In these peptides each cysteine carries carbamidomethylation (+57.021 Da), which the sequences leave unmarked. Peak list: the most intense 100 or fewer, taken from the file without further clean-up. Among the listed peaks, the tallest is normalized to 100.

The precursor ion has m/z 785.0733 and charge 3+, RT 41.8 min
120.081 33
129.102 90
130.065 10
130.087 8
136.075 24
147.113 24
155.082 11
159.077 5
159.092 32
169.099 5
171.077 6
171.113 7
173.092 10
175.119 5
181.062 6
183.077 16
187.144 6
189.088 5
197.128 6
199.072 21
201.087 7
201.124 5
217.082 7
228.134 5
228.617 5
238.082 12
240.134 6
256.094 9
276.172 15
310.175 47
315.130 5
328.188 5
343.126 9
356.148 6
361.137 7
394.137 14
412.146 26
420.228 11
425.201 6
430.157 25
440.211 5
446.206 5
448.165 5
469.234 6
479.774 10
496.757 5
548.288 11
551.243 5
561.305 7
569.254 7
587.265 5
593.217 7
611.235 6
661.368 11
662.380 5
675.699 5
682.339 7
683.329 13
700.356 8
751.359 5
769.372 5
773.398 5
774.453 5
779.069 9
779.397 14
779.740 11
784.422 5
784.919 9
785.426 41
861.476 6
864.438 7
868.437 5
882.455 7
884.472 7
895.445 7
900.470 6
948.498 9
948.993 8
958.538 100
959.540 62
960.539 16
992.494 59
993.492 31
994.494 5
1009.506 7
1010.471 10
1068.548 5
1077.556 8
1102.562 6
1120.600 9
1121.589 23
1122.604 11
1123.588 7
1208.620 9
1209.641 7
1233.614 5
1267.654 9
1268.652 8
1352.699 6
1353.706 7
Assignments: 147.113 y_1; 310.175 y_2; 425.201 y_3; 895.445 y_7; 992.494 y_8; 496.757 y_8^2; 1120.600 y_9; 1267.654 y_10; 948.498 y_15^2; 201.087 b_2; 587.265 b_5; 700.356 b_6; 900.470 b_8; 1233.614 b_10; 129.102 y_1-18; 130.087 y_1-17; 1102.562 y_9-18; 183.077 b_2-18; 440.211 b_4-18; 569.254 b_5-18; 682.339 b_6-18; 683.329 b_6-17; 769.372 b_7-18; 882.455 b_8-18; 1068.548 b_9-18; 173.092 a_2; 779.069 prec-18^3; 779.397 prec-17^3; 328.188 internal LVD; 356.148 internal PEE; 469.234 internal PEEL; 120.081 Imm-F; 136.075 Imm-Y; 159.092 Imm-W; 948.993 y_15^2 iso1; 993.492 y_8 iso1; 994.494 y_8 iso2; 1268.652 y_10 iso1
Candidate: [Acetyl]-SAEKEISLWFKPEELVDYK (fairly high)
Modifications: acetylation on the N-terminus | Formula: C110H165N23O34 | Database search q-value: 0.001 | Protein: Nucleoside diphosphate kinase B (NME2, P22392) | Protein positions: 125-143 | Taxon: Homo sapiens | Observed mass: 2352.198 Da | Residues whose order the peaks leave open: S1-A2, E3-K4, S7-L8, E13-V16

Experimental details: Taxonomy: Homo sapiens. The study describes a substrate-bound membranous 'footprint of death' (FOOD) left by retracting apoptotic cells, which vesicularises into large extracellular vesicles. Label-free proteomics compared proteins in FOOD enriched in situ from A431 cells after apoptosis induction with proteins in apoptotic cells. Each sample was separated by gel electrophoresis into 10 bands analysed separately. Sample conditions: strain: A431; treatment: BH3-mimetic cocktail (ABT-737 plus S63845); dose: 2.5 µM ABT-737, 0.5 µM S63845. Protease: trypsin. Fragmentation was carried out by HCD, with Orbitrap Eclipse as the instrument.